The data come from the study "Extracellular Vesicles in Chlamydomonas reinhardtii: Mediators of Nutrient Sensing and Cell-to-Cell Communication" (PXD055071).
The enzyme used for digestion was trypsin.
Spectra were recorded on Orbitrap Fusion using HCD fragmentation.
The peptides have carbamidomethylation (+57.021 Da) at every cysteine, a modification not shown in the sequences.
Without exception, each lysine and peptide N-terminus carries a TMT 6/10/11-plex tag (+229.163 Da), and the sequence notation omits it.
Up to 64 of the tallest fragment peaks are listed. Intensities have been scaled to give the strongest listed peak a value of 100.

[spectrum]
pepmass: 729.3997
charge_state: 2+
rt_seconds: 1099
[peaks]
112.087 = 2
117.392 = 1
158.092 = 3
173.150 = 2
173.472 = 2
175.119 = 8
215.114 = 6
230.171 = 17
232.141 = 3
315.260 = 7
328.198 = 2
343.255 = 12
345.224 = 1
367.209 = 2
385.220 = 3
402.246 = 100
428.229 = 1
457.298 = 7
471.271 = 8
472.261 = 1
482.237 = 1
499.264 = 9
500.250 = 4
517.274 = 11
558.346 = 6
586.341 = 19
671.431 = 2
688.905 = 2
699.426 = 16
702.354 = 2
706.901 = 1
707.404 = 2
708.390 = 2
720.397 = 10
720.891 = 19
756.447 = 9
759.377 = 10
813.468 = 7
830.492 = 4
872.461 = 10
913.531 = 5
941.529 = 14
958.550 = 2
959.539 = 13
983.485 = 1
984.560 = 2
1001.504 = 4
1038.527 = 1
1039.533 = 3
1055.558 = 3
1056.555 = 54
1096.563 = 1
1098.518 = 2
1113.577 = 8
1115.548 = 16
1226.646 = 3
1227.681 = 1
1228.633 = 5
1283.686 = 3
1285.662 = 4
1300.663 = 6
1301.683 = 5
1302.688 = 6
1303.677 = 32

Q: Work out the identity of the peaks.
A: 175.119 -> y1 +R, 232.141 -> y2 +G, 345.224 -> y3 +I, 402.246 -> y4 +G, 517.274 -> y5 +N(deam), 702.354 -> y7 +GQ, 759.377 -> y8 +G, 872.461 -> y9 +L, 1001.504 -> y10 +E, 1115.548 -> y11 +N, 343.255 -> b1 +L, 457.298 -> b2 +N, 586.341 -> b3 +E, 699.426 -> b4 +L, 756.447 -> b5 +G, 813.468 -> b6 +G, 941.529 -> b7 +Q, 1056.555 -> b8 +N(deam), 1113.577 -> b9 +G, 1283.686 -> b11 +IG, 158.092 -> y1-NH3, 215.114 -> y2-NH3, 328.198 -> y3-NH3, 385.220 -> y4-NH3, 500.250 -> y5-NH3, 983.485 -> y10-H2O, 1098.518 -> y11-NH3, 1039.533 -> b8-NH3, 315.260 -> a1, 558.346 -> a3, 671.431 -> a4, 913.531 -> a7, 720.397 -> precursor-H2O^2, 720.891 -> precursor-NH3^2, 112.087 -> imm. R-NH3, 230.171 -> whole tag

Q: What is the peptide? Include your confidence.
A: LNELGGQN(deam)GIGR
Chance of being right: 99%

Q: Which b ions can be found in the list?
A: b1, b2, b3, b4, b5, b6, b7, b8, b9 and b11.